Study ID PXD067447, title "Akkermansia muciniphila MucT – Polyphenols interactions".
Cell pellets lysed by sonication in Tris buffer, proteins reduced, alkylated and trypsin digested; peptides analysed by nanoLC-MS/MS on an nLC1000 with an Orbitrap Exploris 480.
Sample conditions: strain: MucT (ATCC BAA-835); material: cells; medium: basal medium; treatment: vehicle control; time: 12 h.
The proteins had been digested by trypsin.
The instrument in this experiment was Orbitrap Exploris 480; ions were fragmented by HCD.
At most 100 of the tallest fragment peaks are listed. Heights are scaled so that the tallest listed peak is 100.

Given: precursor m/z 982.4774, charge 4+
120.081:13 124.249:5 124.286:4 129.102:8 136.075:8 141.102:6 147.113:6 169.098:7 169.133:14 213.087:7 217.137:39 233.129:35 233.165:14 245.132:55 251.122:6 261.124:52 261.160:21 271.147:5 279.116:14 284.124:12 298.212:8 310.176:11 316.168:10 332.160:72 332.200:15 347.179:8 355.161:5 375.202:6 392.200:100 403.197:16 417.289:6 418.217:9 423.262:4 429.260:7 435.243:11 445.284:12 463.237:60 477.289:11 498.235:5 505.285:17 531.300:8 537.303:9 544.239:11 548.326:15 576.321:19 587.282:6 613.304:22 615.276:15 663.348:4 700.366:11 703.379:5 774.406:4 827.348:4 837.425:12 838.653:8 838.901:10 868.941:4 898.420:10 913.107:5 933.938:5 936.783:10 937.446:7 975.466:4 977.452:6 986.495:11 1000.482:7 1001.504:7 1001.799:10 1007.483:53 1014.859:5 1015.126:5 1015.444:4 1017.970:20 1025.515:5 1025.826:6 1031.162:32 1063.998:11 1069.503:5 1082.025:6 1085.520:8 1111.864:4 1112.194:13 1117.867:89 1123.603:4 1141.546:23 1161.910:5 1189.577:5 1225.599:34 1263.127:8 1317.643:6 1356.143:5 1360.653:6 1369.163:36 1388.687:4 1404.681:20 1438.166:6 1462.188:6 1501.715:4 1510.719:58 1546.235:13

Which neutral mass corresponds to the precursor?
Mass (neutral) 3925.880 Da, computed as (m/z − 1.00728) × 4.

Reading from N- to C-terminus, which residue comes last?
The residue is lysine (K).

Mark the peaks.
m/z 147.113: y(1)
m/z 310.176: y(2)
m/z 423.262: y(3)
m/z 537.303: y(4)
m/z 700.366: y(5)
m/z 837.425: y(6)
m/z 1000.482: y(7)
m/z 1225.599: y(9)
m/z 613.304: y(9)(2+)
m/z 1017.970: y(17)(2+)
m/z 1082.025: y(18)(2+)
m/z 1189.577: y(20)(2+)
m/z 1263.127: y(21)(2+)
m/z 1369.163: y(23)(2+)
m/z 913.107: y(23)(3+)
m/z 1404.681: y(24)(2+)
m/z 936.783: y(24)(3+)
m/z 1462.188: y(25)(2+)
m/z 1510.719: y(26)(2+)
m/z 1007.483: y(26)(3+)
m/z 1546.235: y(27)(2+)
m/z 1031.162: y(27)(3+)
m/z 1085.520: y(28)(3+)
m/z 1117.867: y(29)(3+)
m/z 1141.546: y(30)(3+)
m/z 245.132: b(2)
m/z 392.200: b(3)
m/z 505.285: b(4)
m/z 576.321: b(5)
m/z 129.102: y(1)-H2O
m/z 1360.653: y(23)-NH3(2+)
m/z 1501.715: y(26)-H2O(2+)
m/z 986.495: b(18)-H2O(2+)
m/z 217.137: a(2)
m/z 477.289: a(4)
m/z 548.326: a(5)
m/z 141.102: internal AP-CO
m/z 169.098: internal AP
m/z 213.087: internal PD
m/z 233.129: internal PY-CO
m/z 233.165: internal FL-CO
m/z 251.122: internal MF-CO
m/z 261.124: internal PY
m/z 261.160: internal FL
m/z 279.116: internal MF
m/z 284.124: internal APD
m/z 332.160: internal APY
m/z 332.200: internal FLA
m/z 355.161: internal APDA
m/z 403.197: internal APYA
m/z 463.237: internal MFLA
m/z 544.239: internal PYAPD
m/z 615.276: internal PYAPDA
m/z 703.379: internal PDFSKK
m/z 120.081: immonium F
m/z 136.075: immonium Y

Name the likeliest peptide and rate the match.
IMFLAPYAPDAPDFSKKPYTGNGGYPQYHYNIYK (99%)